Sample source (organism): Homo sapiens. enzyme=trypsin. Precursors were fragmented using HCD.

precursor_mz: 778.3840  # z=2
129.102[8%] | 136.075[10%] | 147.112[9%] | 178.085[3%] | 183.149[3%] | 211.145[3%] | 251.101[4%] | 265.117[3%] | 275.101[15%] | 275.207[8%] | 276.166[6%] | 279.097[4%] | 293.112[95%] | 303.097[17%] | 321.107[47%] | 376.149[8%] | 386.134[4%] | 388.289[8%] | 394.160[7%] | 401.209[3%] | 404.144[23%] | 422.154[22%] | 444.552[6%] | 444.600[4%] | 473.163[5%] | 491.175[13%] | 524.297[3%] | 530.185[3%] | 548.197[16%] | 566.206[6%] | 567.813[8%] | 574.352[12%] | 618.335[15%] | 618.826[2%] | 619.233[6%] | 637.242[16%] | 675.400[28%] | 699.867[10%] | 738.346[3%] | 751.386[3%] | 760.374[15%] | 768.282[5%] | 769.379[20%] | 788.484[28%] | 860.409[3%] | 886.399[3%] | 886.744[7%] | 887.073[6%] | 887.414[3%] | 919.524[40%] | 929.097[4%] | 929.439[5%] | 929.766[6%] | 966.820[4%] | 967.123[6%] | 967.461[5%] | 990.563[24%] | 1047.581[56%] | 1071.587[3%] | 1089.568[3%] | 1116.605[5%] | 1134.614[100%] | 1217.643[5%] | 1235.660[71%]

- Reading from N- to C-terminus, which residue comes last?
  K = lysine.

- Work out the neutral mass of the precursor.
  It comes to 1554.753 Da, via (m/z − 1.00728) × 2.

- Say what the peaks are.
  y1-H2O at 129.102, imm Y at 136.075, y1 at 147.112, internal YT at 265.117, y2 at 275.207, a2 at 293.112, b2-H2O at 303.097, b2 at 321.107, y3 at 388.289, a3 at 394.160, b3-H2O at 404.144, b3 at 422.154, b4-H2O at 491.175, y10 2+ at 524.297, b5-H2O at 548.197, b5 at 566.206, y11 2+ at 567.813, y5 at 574.352, y12 2+ at 618.335, b6-H2O at 619.233, b6 at 637.242, y6 at 675.400, y13 2+ at 699.867, b7 at 768.282, prec-H2O 2+ at 769.379, y7 at 788.484, y8 at 919.524, y9 at 990.563, y10 at 1047.581, y11-H2O at 1116.605, y11 at 1134.614, y12-H2O at 1217.643, y12 at 1235.660

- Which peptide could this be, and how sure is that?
  1) (ac)-DYTSGAMLTGELKK (confidence 99%)

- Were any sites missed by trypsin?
  1 in total, after K13.

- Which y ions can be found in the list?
  y1, y2, y3, y5, y6, y7, y8, y9, y10, y11, y12 and y13.

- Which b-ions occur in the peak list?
  b2, b3, b5, b6 and b7.